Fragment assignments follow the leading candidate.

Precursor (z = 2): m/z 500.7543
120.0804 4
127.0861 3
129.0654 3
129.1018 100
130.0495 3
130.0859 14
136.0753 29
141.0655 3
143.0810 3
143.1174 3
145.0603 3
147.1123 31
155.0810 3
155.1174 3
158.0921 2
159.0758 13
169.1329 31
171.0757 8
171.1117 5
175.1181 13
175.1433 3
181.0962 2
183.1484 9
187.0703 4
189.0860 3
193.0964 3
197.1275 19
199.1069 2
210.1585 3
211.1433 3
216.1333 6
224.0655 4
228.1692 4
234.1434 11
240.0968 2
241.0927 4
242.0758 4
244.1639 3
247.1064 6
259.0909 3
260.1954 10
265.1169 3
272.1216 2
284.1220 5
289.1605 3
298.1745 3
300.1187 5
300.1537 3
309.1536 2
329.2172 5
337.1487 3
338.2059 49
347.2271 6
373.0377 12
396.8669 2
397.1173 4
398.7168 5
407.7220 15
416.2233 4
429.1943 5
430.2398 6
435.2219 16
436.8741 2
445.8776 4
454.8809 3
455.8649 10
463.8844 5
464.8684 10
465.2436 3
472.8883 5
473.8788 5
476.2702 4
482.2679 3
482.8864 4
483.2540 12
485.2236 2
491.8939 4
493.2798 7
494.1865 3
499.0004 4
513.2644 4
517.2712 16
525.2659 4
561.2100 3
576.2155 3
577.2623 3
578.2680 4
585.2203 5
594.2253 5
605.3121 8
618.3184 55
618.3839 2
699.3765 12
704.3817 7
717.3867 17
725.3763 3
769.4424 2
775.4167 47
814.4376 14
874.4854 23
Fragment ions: 175.1181 y1; 430.2398 y4; 517.2712 y5; 618.3184 y6; 717.3867 y7; 814.4376 y8; 407.7220 y8^2+; 187.0703 b2; 284.1220 b3; 158.0921 y1-NH3; 699.3765 y7-H2O; 398.7168 y8-H2O^2+; 159.0758 a2; 298.1745 int PVT
First choice: DAPVTSGPTR (confident, 99%)
Modified residues: none
Formula: C41H69N13O16
Bonds covered: 6 of 9
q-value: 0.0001
Stretches of unproven order: D1-A2, G7-T9

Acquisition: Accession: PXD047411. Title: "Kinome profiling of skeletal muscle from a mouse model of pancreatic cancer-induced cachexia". The specimen is from Mus musculus. The study examines how pancreatic cancer-induced cachexia changes the active kinome of skeletal muscle. Mice received orthotopic pancreatic cancer cells or a sham surgery. Quadriceps muscle was collected when tumour-bearing mice showed cachexia and was profiled by kinase inhibitor bead enrichment and LC-MS/MS. Conditions of this sample: strain: C57BL/6J; material: quadriceps muscle; extract: multiplexed kinase inhibitor bead enrichment. Cleaved with trypsin. Precursors were fragmented using HCD; instrument: Q Exactive HF.